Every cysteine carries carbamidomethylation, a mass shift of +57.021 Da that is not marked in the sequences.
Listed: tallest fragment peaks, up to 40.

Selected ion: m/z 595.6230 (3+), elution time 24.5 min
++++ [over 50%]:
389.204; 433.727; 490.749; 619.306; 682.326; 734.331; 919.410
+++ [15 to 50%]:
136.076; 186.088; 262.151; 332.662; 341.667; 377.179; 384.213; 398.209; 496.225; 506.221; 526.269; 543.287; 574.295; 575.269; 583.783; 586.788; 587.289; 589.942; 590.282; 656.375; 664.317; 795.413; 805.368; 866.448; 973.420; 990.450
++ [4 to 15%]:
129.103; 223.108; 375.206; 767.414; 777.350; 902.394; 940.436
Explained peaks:
mz,ion
262.151,y2
377.179,y3
506.221,y4
619.306,y5
734.331,y6
805.368,y7
919.410,y8
990.450,y9
496.225,b4
682.326,b6
341.667,b6^2
795.413,b7
398.209,b7^2
866.448,b8
433.727,b8^2
490.749,b9^2
526.269,b10^2
583.783,b11^2
902.394,y8-NH3
973.420,y9-NH3
664.317,b6-H2O
332.662,b6-H2O^2
389.204,b7-H2O^2
575.269,b11-NH3^2
767.414,a7
589.942,p-NH3^3
186.088,int(AN)
Putative IDs:
* RHSDVSLANADLEDSR - near certain, 99%
Modified residues: none
Chemical formula: C71H117N25O29
Calculated monoisotopic mass: 1783.8449 Da
Matched intensity: 81%
Neutral mass: 1783.847 Da
Residues the ladder does not order: R1-D4, V5-S6, S15-R16

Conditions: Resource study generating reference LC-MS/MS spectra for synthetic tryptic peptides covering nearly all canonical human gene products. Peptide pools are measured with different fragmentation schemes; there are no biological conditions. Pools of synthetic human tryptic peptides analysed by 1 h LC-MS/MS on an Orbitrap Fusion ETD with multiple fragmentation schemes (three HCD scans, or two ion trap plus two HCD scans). Sample conditions: run type: standard. For these spectra the fragmentation method was HCD. Material: synthetic peptides.